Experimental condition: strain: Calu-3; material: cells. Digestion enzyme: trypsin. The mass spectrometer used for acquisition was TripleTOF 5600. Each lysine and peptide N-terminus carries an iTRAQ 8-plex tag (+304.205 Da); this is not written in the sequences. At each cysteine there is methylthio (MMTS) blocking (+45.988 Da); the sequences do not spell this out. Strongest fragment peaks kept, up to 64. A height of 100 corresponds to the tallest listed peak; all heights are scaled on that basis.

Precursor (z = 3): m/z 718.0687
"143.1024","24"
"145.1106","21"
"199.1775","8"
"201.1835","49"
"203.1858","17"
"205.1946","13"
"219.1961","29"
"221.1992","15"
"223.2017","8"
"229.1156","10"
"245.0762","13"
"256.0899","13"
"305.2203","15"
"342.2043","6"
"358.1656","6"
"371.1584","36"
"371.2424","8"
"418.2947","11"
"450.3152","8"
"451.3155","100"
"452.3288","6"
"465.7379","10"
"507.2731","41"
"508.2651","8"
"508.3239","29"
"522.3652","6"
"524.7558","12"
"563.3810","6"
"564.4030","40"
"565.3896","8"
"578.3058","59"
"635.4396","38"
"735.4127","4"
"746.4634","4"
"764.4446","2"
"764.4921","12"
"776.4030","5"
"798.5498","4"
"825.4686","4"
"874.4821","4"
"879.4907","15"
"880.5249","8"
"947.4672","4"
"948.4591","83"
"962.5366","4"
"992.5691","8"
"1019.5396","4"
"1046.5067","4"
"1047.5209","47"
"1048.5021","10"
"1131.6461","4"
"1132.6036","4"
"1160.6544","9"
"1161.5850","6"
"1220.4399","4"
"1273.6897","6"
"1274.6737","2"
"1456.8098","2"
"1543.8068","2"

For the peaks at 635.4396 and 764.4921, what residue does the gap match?
A difference of 129.0525 is observed; it matches glutamate (E), residue mass 129.0426.

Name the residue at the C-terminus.
K = lysine.

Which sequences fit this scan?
{"SDAPTGDVLLDEALK": 0.99}

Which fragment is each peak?
229.12 -> internal LD; 245.08 -> internal DE; 342.20 -> internal LLD; 371.16 -> internal PTGD; 451.32 -> y1; 507.27 -> b2; 564.40 -> y2; 578.31 -> b3; 635.44 -> y3; 746.46 -> y4-H2O; 764.49 -> y4; 776.40 -> b5; 948.46 -> b7; 1047.52 -> b8; 1273.69 -> b10